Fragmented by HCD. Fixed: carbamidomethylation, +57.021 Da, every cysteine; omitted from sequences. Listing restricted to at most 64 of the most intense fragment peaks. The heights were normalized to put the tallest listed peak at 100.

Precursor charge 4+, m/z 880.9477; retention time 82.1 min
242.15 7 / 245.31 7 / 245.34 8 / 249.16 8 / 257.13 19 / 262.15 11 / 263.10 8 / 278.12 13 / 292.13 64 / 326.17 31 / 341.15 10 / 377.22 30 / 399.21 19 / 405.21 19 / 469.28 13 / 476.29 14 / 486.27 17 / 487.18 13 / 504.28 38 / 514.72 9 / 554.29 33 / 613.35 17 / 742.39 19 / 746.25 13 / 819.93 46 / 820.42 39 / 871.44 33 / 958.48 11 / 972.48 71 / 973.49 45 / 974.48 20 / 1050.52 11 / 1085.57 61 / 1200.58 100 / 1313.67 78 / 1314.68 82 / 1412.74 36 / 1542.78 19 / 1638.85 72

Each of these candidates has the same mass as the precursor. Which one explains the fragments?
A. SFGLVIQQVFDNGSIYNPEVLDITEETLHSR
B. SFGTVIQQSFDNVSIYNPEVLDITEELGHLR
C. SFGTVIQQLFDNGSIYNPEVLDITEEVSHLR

(A)

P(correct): 0.99
Peak labels: 242.15 [internal IQ] | 257.13 [internal QQ] | 262.15 [y2+] | 263.10 [internal FD] | 278.12 [internal YN] | 292.13 [b3+] | 326.17 [internal PEV] | 341.15 [internal NPE] | 377.22 [a4+] | 399.21 [y3+] | 405.21 [b4+] | 469.28 [internal VIQQ] | 476.29 [a5+] | 486.27 [b5-H2O+] | 504.28 [b5+] | 554.29 [internal PEVLD] | 613.35 [y5+] | 742.39 [y6+] | 819.93 [y14++] | 871.44 [y7+] | 958.48 [y16++] | 972.48 [y8+] | 1085.57 [y9+] | 1200.58 [y10+] | 1313.67 [y11+] | 1314.68 [y11+ isotope] | 1412.74 [y12+] | 1638.85 [y14+]